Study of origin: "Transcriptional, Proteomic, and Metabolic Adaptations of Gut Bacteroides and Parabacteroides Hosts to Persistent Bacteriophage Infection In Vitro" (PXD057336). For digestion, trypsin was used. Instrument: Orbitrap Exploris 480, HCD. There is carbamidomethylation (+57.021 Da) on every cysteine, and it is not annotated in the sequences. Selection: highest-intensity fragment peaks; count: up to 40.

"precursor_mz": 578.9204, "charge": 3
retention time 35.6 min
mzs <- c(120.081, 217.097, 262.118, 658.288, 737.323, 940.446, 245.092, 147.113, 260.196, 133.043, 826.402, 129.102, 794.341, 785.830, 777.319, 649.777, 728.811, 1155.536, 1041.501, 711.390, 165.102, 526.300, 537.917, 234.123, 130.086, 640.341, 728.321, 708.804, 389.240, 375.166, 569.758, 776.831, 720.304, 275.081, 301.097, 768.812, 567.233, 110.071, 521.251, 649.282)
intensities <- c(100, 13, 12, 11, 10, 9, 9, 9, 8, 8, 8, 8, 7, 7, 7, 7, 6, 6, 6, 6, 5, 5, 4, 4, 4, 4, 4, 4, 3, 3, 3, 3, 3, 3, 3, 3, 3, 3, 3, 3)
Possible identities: {"FNGTCNTNDANHEIK": "99%"}
Modifications: only the fixed ones; Elemental formula: C70H107N23O27S; Error: -1.9 ppm; Matched intensity: 82%; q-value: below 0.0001; Precursor neutral mass: 1733.739 Da; Order not fixed by the main ion series: D9-A10
Identified fragments:
110.071  Imm-H
120.081  Imm-F
129.102  y1-H2O
130.086  y1-NH3
133.043  Imm-C(cam)
147.113  y1
234.123  a2
245.092  b2-NH3
260.196  y2
262.118  b2
275.081  int(CN)
389.240  y3
521.251  y9++
526.300  y4
569.758  y10-NH3++
640.341  y5
649.282  y11-H2O++
649.777  y11-NH3++
658.288  y11++
708.804  y12++
728.321  y13-H2O++
728.811  y13-NH3++
737.323  y13++
794.341  y14++
826.402  y7
940.446  y8
1041.501  y9
1155.536  y10